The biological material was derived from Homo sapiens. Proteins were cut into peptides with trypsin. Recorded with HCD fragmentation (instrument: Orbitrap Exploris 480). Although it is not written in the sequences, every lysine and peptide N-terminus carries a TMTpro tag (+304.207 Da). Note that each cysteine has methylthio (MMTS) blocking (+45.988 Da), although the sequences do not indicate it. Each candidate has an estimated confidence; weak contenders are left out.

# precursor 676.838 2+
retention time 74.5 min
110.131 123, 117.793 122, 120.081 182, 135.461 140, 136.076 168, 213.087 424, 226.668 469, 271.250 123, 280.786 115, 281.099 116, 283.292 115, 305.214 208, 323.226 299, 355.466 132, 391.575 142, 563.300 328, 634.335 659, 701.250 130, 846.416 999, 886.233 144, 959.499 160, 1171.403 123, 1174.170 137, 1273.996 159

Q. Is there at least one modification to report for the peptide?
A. Nope.

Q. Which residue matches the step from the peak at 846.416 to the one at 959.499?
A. Spacing 113.083 -> leucine or isoleucine (L/I), residue mass 113.084.

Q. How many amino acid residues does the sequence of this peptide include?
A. The peptide is 9 residues long.

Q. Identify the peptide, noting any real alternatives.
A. EEAPDILCL (0.99)

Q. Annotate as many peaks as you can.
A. 281.099 is y_2, 305.214 is whole tag, 563.300 is b_2, 634.335 is b_3, 846.416 is b_5, 959.499 is b_6

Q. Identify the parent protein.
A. DNA repair nuclease/redox regulator APEX1 (APEX1, P27695), residues 86 to 94.

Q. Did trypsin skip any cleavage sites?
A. No.